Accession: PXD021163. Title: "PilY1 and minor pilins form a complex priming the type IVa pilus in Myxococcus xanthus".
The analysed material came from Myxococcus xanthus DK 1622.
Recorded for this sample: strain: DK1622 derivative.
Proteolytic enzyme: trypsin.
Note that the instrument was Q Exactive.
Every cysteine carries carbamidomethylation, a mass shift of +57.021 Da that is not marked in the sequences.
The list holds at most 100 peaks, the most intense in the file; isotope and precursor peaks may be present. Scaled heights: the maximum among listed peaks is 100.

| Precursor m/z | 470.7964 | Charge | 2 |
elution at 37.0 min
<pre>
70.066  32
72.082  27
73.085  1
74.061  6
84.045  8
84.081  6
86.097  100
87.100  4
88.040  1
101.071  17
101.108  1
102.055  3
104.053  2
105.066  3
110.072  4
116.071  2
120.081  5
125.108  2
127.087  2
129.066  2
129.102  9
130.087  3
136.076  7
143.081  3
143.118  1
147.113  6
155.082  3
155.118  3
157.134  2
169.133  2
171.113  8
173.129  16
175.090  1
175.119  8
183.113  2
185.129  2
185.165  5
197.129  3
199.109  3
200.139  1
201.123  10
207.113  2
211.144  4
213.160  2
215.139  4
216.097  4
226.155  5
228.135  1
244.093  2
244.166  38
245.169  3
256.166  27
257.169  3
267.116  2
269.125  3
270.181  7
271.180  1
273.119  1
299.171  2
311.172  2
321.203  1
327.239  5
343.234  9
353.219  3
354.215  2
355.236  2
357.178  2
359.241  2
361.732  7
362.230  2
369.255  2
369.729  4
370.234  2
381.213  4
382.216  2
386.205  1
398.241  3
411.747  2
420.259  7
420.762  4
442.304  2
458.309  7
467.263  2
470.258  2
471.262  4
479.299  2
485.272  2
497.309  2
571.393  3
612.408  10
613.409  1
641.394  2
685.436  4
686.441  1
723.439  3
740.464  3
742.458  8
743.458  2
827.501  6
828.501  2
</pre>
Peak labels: 70.066: P immonium | 72.082: V immonium | 73.085: V immonium M+1 | 84.045: Q-NH3 immonium | 84.081: K-NH3 immonium | 86.097: L/I immonium | 87.100: L/I immonium M+1 | 101.071: Q immonium | 101.108: K immonium | 129.102: y_1-H2O | 130.087: y_1-NH3 | 143.118: internal-GL-CO | 147.113: y_1 | 169.133: internal-VP-CO | 171.113: internal-GL | 173.129: a_2 | 183.113: b_2-H2O | 185.165: internal-LV-CO | 197.129: internal-VP | 201.123: b_2 | 213.160: internal-LV | 216.097: internal-SQ | 226.155: y_2-H2O | 244.166: y_2 | 245.169: y_2 M+1 | 270.181: internal-GLV | 273.119: internal-SQG | 299.171: internal-QGL | 311.172: b_3-H2O | 343.234: y_3 | 386.205: b_4 | 398.241: internal-QGLV | 442.304: y_4 | 612.408: y_6 | 613.409: y_6 M+1 | 723.439: y_7-NH3 | 740.464: y_7 | 827.501: y_8 | 828.501: y_8 M+1
Proposed peptide: LSQGLVVPK
Reliability: near certain
Precursor mass error: +3.1 ppm
Intensity explained: 64%